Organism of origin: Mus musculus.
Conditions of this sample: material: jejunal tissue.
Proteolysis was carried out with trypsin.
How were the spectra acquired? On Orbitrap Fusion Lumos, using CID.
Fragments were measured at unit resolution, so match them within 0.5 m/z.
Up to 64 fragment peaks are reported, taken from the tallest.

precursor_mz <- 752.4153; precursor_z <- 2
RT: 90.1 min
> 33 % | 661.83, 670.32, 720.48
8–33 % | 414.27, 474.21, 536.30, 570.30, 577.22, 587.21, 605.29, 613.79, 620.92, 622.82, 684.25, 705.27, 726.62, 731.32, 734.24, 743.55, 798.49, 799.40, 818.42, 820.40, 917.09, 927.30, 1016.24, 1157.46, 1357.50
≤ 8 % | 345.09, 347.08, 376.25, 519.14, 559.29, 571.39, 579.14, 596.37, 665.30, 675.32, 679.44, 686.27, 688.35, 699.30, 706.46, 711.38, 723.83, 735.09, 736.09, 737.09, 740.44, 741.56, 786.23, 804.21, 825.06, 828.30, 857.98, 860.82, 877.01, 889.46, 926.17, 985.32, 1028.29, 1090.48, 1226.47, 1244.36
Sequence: (+229.16)-VNQIGSVTESLQ, probability 0.50; alternatively (+229.16)-VNQIGSVTESIQ, probability 0.50
Observed mass: 1502.816 Da
Marked peaks under the best match: y3 (347.08) | y5 (577.22) | b4 (684.25) | p-H2O^2 (743.55) | y8 (820.40) | b6 (828.30) | b7 (927.30) | b8 (1028.29) | b9 (1157.46) | b10-H2O (1226.47) | b10 (1244.36) | b11 (1357.50)